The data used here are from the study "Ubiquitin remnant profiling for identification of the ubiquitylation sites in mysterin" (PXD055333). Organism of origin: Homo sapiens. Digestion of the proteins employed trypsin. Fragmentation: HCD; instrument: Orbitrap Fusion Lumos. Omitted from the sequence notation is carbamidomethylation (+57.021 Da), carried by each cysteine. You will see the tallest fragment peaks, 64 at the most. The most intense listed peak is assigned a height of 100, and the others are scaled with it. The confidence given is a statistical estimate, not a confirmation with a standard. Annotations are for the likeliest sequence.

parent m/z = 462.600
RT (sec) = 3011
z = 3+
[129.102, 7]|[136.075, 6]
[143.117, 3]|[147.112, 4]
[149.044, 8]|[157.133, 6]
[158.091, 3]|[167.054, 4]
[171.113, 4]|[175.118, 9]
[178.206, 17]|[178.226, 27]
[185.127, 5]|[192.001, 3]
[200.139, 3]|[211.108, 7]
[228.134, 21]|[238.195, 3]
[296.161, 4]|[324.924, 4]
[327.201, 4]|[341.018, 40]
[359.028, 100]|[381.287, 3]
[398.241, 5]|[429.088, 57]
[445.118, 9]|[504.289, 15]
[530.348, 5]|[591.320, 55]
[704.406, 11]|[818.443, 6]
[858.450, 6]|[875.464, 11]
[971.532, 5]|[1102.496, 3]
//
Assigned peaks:
175.118	y1
504.289	y3
591.320	y4
296.161	y4^2+
704.406	y5
818.443	y6
875.464	y7
228.134	b2
327.201	b3
398.241	b4
158.091	y1-NH3
858.450	y7-NH3
971.532	y8-NH3
211.108	b2-NH3
200.139	a2
Possible identities:
1) VQVALGNISSK(gg)R | 99%
PTMs: a diglycine remnant of ubiquitin on K11; Formula: C58H104N20O19; Backbone bonds with an ion: 9 of 11; From protein: Dynactin subunit 3 (DCTN3, O75935); Organism: Homo sapiens; Measured neutral mass: 1384.778 Da